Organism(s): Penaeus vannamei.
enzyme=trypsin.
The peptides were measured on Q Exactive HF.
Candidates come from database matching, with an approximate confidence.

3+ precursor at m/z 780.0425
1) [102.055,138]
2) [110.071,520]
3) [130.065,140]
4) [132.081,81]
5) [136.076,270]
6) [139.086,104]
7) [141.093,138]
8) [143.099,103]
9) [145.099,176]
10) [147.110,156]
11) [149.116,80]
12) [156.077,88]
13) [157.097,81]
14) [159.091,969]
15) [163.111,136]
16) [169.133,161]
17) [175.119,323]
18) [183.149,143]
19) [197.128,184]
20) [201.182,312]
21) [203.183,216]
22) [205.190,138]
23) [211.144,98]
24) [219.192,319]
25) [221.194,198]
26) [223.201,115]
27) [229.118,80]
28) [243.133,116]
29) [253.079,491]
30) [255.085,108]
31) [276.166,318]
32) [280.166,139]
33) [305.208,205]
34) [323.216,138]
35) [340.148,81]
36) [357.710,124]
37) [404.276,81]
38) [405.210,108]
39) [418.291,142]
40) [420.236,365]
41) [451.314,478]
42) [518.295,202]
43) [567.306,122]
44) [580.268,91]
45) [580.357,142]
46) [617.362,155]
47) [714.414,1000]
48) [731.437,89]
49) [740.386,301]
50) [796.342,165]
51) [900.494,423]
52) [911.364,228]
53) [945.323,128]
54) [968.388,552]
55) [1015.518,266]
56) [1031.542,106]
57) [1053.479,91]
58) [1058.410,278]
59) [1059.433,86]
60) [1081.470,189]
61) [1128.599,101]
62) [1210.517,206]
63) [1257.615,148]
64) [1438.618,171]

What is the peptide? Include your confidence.
(itraq8)-DC(cam)SEN(deam)GLELDWPVIETR
Conf.: high, 99%
Close rivals: nothing close

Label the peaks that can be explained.
Imm-E 102.055 | Imm-W 159.091 | internal-PV-CO 169.133 | y1 175.119 | internal-PV 197.128 | internal-LD 229.118 | internal-LE 243.133 | y2 276.166 | y6^2 357.710 | y3 405.210 | b1 420.236 | y4 518.295 | b2 580.268 | y5 617.362 | y6 714.414 | b4 796.342 | y7 900.494 | b5 911.364 | b6 968.388 | y8 1015.518 | a7 1053.479 | b7 1081.470 | y9 1128.599 | b8 1210.517 | b10 1438.618